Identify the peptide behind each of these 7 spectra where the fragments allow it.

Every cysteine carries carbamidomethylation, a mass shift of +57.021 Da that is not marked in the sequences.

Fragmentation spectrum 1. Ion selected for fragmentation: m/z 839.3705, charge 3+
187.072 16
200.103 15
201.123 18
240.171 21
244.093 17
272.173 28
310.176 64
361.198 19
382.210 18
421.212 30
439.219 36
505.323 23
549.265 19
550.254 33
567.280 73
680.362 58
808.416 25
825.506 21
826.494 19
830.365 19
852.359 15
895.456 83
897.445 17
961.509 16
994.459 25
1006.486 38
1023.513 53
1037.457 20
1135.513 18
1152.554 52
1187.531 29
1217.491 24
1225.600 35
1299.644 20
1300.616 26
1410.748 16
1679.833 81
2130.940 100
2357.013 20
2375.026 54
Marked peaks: no assignments
Top hit: unknown

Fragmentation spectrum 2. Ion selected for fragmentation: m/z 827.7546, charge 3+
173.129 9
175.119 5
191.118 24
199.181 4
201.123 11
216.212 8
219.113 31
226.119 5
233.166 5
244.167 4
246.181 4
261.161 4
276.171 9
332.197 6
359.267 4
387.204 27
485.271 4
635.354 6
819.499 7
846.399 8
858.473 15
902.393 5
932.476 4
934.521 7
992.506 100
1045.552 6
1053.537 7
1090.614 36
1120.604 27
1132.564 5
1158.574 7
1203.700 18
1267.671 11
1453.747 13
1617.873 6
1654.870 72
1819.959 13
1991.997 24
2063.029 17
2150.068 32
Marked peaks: no assignments
Top hit: no confident match

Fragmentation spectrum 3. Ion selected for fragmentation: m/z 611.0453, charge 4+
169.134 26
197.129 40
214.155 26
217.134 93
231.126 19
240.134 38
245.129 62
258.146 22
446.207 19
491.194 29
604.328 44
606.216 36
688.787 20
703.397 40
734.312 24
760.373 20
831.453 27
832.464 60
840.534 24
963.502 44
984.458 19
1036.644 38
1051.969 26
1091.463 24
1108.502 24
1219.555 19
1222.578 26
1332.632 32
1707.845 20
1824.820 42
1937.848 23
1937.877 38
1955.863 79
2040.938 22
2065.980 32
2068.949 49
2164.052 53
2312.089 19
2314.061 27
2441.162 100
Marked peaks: no assignments
Top hit: none found

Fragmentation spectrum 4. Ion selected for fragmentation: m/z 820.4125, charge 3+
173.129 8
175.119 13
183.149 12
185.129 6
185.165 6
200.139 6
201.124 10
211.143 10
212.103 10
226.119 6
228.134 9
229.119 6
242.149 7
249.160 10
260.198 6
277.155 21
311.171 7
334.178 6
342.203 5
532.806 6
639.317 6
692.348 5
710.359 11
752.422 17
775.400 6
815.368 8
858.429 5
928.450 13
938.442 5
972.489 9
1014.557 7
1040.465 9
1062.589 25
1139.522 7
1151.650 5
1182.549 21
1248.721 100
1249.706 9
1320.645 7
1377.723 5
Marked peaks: 173.129 -> a2 | 175.119 -> y1 | 201.124 -> b2 | 311.171 -> b3-18 | 710.359 -> y6 | 815.368 -> b7 | 928.450 -> b8
Top hit: SLQHGEYLPLFISDFAMAYVR via the M+2 peak
Confidence in the match: 0.90
PTMs: none
Calculated monoisotopic mass: 2456.2199 Da
Explained intensity: 16%
Species: Danio rerio
Order not fixed by the main ion series: S1-L2, Q3-Y7, P9-F15, A16-V20

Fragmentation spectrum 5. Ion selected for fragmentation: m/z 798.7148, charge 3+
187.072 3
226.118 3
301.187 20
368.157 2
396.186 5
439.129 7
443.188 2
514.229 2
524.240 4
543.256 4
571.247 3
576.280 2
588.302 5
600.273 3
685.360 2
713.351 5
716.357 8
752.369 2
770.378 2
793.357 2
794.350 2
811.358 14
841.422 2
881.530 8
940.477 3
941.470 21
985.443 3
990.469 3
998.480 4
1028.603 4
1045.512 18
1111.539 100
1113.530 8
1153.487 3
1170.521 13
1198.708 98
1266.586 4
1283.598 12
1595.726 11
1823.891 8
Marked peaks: 187.072 -> b2 | 226.118 -> int. PQ | 301.187 -> y3 | 396.186 -> int. P(ox)GPQ | 443.188 -> b5 | 514.229 -> b6 | 543.256 -> a7 | 571.247 -> b7 | 588.302 -> y6 | 716.357 -> y8 | 770.378 -> y16-17^2 | 941.470 -> y10 | 985.443 -> b11 | 1111.539 -> y12 | 1153.487 -> b13-17 | 1170.521 -> b13 | 1266.586 -> b14-17 | 1283.598 -> b14 | 1823.891 -> y19
Top hit: GEQGAAGPP(ox)GFQGLP(ox)GPQGATGEPGK
Confidence in the match: 0.35

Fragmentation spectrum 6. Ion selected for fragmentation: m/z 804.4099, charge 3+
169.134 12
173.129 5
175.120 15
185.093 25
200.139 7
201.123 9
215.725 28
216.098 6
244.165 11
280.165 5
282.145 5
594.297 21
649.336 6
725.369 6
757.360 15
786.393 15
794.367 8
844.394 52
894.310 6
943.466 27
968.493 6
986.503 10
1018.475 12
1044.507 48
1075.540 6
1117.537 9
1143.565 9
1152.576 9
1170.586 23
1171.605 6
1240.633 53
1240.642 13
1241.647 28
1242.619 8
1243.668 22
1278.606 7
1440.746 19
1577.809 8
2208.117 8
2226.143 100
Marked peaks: 173.129 -> int. SL-28 | 175.120 -> y1 | 185.093 -> b2 | 201.123 -> int. SL | 282.145 -> b3 | 594.297 -> y5 | 725.369 -> b14-18^2 | 757.360 -> y6 | 844.394 -> y7 | 943.466 -> y8 | 1044.507 -> y9 | 1143.565 -> y10 | 1152.576 -> b11-18 | 1170.586 -> b11 | 1240.633 -> y11 | 1440.746 -> y13 | 1577.809 -> y14 | 2208.117 -> y20-18 | 2226.143 -> y20
Top hit: SPPATELHHSLPVTVSYYAANR via the M+1 peak
Confidence in the match: 0.99
PTMs: none
Calculated monoisotopic mass: 2409.2077 Da
Explained intensity: 66%
Species: Danio rerio
Order not fixed by the main ion series: S1-P2, A4-H8, S10-L11, Y18-N21

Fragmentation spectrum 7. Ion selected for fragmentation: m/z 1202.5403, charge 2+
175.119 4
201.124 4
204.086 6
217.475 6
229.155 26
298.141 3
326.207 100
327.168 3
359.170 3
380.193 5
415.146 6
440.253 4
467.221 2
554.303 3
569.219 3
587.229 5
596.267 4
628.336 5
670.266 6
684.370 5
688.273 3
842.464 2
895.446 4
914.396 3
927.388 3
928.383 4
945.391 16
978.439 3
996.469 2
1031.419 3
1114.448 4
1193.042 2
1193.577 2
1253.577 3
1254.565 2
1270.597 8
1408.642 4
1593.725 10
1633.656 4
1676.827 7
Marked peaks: 201.124 -> int. SL | 229.155 -> y2 | 298.141 -> b3-18 | 326.207 -> y3 | 359.170 -> int. PFN | 415.146 -> int. PSDD | 440.253 -> y4 | 587.229 -> int. PSDDTA | 684.370 -> y6 | 1031.419 -> b10 | 1114.448 -> b11-18 | 1253.577 -> y12-17 | 1270.597 -> y12
Top hit: DSLEPSDDTATPSDEGTPFNPPL via the M+2 peak
Confidence in the match: 0.90
PTMs: none
Calculated monoisotopic mass: 2401.0445 Da
Explained intensity: 60%
Species: Danio rerio
Order not fixed by the main ion series: D1-A10, P12-T17, P18-F19, P22-L23

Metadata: The sample is from Danio rerio. Digestion was done with trypsin. The instrument in this experiment was Q Exactive HF. Fragment peaks have been charge-reduced to 1+ wherever their charge could be determined.